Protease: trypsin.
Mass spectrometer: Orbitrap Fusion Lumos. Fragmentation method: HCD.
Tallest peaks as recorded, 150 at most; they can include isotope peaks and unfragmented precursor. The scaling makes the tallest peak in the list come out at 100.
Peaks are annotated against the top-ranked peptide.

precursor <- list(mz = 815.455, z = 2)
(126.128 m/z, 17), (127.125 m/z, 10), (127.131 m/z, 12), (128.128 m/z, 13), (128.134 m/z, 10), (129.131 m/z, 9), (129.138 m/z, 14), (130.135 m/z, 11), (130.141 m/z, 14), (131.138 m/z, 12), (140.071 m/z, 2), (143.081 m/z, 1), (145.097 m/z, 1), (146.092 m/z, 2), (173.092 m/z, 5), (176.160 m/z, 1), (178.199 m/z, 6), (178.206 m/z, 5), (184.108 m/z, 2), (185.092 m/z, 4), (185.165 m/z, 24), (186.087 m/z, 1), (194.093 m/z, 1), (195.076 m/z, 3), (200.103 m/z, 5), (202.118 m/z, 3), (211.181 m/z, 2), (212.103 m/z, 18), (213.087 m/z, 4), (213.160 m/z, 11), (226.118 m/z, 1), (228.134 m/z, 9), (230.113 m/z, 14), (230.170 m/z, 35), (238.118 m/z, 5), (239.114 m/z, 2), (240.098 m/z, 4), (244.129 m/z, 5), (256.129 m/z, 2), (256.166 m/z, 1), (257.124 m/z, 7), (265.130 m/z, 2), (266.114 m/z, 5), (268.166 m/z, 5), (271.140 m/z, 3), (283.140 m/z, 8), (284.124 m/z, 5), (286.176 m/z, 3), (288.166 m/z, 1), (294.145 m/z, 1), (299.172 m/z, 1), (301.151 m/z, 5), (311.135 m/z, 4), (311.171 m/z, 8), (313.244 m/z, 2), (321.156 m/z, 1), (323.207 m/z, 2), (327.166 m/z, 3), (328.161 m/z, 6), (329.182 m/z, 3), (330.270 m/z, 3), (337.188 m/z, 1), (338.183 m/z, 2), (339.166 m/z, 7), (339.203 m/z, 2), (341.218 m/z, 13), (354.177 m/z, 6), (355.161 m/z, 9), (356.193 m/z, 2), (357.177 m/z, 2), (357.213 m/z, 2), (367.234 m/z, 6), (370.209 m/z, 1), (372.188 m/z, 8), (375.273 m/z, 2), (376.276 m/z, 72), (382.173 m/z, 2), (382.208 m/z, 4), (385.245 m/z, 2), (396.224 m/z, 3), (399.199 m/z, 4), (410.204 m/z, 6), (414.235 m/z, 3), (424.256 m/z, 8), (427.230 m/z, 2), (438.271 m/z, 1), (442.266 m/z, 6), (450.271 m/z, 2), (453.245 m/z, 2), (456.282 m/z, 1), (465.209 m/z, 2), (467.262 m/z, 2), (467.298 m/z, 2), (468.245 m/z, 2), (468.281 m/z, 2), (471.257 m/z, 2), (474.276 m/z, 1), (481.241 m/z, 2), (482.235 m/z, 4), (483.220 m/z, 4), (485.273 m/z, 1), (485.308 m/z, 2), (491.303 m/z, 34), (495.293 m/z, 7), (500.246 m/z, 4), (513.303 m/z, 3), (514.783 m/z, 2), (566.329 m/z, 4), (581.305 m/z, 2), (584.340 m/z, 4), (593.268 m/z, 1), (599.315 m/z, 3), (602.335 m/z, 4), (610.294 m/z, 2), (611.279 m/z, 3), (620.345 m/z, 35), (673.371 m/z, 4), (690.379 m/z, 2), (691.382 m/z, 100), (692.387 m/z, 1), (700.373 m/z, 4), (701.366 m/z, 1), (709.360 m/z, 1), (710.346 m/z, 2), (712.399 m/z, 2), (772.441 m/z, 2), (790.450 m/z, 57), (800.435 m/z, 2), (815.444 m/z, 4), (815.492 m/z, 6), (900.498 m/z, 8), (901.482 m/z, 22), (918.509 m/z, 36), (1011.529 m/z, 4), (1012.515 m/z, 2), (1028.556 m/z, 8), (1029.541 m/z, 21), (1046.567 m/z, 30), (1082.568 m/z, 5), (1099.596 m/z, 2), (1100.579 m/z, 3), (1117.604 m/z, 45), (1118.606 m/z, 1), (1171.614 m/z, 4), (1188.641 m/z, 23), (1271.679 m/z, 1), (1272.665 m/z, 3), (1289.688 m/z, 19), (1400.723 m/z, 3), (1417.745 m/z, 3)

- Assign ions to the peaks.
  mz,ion
376.276,y1 +K(+229.16)
491.303,y2 +D
620.345,y3 +E
691.382,y4 +A
790.450,y5 +V
918.509,y6 +Q
1046.567,y7 +Q
1117.604,y8 +A
1188.641,y9 +A
1289.688,y10 +T
1417.745,y11 +Q
213.160,b2 +LV
341.218,b3 +Q
442.266,b4 +T
513.303,b5 +A
584.340,b6 +A
712.399,b7 +Q
474.276,y2-NH3
602.335,y3-H2O
673.371,y4-H2O
772.441,y5-H2O
900.498,y6-H2O
901.482,y6-NH3
1028.556,y7-H2O
1029.541,y7-NH3
514.783,y7-H2O++
1099.596,y8-H2O
1100.579,y8-NH3
1171.614,y9-NH3
1271.679,y10-H2O
1272.665,y10-NH3
1400.723,y11-NH3
700.373,y11-H2O++
323.207,b3-H2O
424.256,b4-H2O
495.293,b5-H2O
566.329,b6-H2O
185.165,a2
485.308,a5
143.081,int. AA
145.097,int. TA-CO
173.092,int. TA
200.103,int. AQ
202.118,int. QT-CO
212.103,int. QT-H2O
226.118,int. TAA-H2O
228.134,int. VQ
230.113,int. QT
244.129,int. TAA
257.124,int. QQ
271.140,int. AAQ
283.140,int. QTA-H2O
299.172,int. QVA
301.151,int. QTA
311.171,int. VQT-H2O
328.161,int. AQQ
329.182,int. VQT
356.193,int. QQV
372.188,int. QTAA
399.199,int. AAQQ
427.230,int. AQQV
230.170,intact tag
126.128,reporter ion
127.125,reporter ion
127.131,reporter ion
128.128,reporter ion
128.134,reporter ion
129.131,reporter ion
129.138,reporter ion
130.135,reporter ion
130.141,reporter ion
131.138,reporter ion
692.387,y4 iso1
1118.606,y8 iso1

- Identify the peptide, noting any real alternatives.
  LVQTAAQQVAEDK(+229.16)
Match probability: 0.99

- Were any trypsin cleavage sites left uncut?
  No.

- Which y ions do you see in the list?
  y1, y2, y3, y4, y5, y6, y7, y8, y9, y10 and y11.

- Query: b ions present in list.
  b2, b3, b4, b5, b6 and b7.

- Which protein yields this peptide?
  Protein Hikeshi (Hikeshi, Q9DD02), residues 10 to 22.